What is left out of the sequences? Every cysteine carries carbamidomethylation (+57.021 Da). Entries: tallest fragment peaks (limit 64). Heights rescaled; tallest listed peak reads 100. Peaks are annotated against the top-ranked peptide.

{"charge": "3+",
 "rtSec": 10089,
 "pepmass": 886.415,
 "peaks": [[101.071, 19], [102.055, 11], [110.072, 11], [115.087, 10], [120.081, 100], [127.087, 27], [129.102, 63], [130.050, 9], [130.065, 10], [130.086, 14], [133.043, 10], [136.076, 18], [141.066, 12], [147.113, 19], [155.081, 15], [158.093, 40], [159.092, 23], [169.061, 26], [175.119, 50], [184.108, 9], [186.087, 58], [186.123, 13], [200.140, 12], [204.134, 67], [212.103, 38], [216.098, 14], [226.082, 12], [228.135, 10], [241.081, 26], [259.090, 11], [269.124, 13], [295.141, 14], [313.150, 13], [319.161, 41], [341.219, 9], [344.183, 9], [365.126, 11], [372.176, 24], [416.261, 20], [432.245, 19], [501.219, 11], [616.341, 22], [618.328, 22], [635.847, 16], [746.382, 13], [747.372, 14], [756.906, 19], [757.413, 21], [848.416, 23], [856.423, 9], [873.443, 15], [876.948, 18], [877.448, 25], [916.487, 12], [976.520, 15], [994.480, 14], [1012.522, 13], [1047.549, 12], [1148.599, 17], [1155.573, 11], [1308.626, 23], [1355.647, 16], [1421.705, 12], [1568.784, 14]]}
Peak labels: imm Q (101.071); imm E (102.055); imm F (120.081); int(GP-CO) (127.087); y1-H2O (129.102); y1-NH3 (130.086); imm C(cam) (133.043); y1 (147.113); int(GP) (155.081); a2 (158.093); imm W (159.092); b2-NH3 (169.061); int(PN-CO) (184.108); b2 (186.087); y2-H2O (186.123); int(AK) (200.140); y2 (204.134); int(PN) (212.103); int(NT) (216.098); b3-NH3 (226.082); int(GPN) (269.124); int(PNT-H2O) (295.141); int(PNT) (313.150); y3 (319.161); y4 (432.245); y5 (618.328); y6 (747.372); y7 (848.416); y8 (976.520); y17++ (994.480); y9 (1047.549); y10 (1148.599); y11 (1308.626); y12 (1421.705); y13 (1568.784)
Call: NAGPNTN[Deamidated]GSQFFICTAKTEWLDGK
Certainty: 85%
Alternative assignments: NAGPN[Deamidated]TNGSQFFICTAKTEWLDGK [15%]
Modifications: deamidation on N7
Molecular formula: C116H173N31O39S
Monoisotopic mass: 2656.2228 Da
Neutral mass: 2656.223 Da
Order not shown by the fragments: N1-A2, G3-N7, G8-F11

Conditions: Taxon: Homo sapiens. Conditions of this sample: material: peripheral blood mononuclear cells; treatment: inflammatory stimulation plus dexamethasone; extract: cytoplasmic proteins. Fragment ions were generated by HCD.